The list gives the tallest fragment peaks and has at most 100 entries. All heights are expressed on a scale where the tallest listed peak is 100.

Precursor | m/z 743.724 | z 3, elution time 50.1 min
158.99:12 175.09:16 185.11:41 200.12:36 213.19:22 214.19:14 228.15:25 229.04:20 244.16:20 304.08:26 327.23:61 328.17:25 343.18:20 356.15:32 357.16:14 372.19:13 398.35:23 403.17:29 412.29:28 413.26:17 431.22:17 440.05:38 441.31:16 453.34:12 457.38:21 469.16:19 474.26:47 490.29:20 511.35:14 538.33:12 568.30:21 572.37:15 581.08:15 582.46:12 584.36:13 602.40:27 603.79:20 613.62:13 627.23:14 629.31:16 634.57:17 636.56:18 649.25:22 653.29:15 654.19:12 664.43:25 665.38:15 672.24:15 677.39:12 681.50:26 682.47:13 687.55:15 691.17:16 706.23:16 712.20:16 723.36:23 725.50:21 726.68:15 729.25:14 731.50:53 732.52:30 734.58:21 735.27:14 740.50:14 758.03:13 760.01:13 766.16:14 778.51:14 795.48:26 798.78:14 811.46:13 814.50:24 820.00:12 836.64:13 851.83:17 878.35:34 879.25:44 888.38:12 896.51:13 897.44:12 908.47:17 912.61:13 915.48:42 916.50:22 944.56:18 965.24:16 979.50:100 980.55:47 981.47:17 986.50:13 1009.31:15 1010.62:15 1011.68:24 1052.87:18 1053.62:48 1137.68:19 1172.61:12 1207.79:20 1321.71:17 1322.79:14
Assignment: LVNIAGINIDNITM(ox)EQAVER
Est. probability: 99%
Lower-ranked matches: -
Residues whose order the peaks leave open: L1-V2, I4-A5
Fragment assignments: 979.50 -> y8, 327.23 -> b3, 731.50 -> y6, 980.55 -> y8 isotope, 474.26 -> y4, 185.11 -> a2, 440.05 -> b4 or y7^2, 878.35 -> y7, 732.52 -> y6 isotope, 403.17 -> y3, 602.40 -> y5, 681.50 -> b7, 795.48 -> b8, 304.08 -> y2, 664.43 -> b7-NH3, 814.50 -> b15^2, 213.19 -> b2, 568.30 -> b6, 603.79 -> y10^2, 1137.68 -> b11, 1321.71 -> y11, 908.47 -> b9, 175.09 -> y1, 1009.31 -> y18^2, 1322.79 -> y11 isotope, 511.35 -> b5, 584.36 -> y5-H2O, 682.47 -> b7 isotope

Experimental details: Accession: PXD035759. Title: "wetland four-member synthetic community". Sample conditions: organism: Ruminiclostridium cellulolyticum + Desulfovibrio vulgaris + Methanospirillum hungatei + Methanosaeta concilii; strain: H10 + Hildenborough + JF-1 + GP6; material: cells (quad-culture cell pellet); medium: modified VM medium with 10 g/L cellulose. Proteolytic enzyme: trypsin. Run on LTQ Orbitrap Elite, fragmented with HCD. The fragment scans are low resolution (about ±0.5 m/z).